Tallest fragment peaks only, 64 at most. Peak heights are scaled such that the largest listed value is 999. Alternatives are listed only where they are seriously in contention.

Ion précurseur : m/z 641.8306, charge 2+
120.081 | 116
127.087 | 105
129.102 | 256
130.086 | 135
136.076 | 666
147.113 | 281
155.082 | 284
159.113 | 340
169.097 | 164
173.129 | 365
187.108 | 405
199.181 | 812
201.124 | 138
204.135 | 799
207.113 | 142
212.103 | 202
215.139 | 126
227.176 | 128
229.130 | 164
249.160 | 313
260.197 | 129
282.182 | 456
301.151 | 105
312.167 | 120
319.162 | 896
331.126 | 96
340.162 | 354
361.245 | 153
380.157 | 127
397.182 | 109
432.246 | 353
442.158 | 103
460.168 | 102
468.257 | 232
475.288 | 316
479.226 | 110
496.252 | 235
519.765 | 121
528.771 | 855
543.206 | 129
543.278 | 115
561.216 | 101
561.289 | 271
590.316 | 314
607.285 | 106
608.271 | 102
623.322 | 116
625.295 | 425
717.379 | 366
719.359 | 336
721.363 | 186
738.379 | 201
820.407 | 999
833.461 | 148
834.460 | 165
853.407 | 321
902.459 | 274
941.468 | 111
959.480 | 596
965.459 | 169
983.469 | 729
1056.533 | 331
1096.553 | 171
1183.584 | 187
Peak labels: y1 147.113 | y2 260.197 | y3 361.245 | y4 475.288 | y5 590.316 | y6 719.359 | y7 820.407 | y8 983.469 | y9 1096.553 | y10 1183.584 | b2 187.108 | y1-H2O 129.102 | y1-NH3 130.086 | y8-H2O 965.459 | b2-H2O 169.097 | b3-H2O 282.182 | a2 159.113 | internal-DNT 331.126 | internal-TEDN 460.168 | Y immonium 136.076
Best match: VSLYTEDNTLK (very strong, 99%)
Mods: none | Backbone bonds with an ion: 10 of 10 | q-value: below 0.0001 | Protein match: Isoleucine--tRNA ligase (ileS, Q8RH47) | Taxon: Fusobacterium nucleatum | Order not shown by the fragments: none

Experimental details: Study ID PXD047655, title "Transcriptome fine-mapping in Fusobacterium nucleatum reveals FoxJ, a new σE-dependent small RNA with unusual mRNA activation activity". The sample was obtained from Fusobacterium nucleatum subsp. nucleatum ATCC 23726. Recorded for this sample: strain: ATCC 23726; material: cells; genome: NZ_CP028109.1. The sample was digested using trypsin. Mass spectrometer Orbitrap Fusion, fragmentation HCD.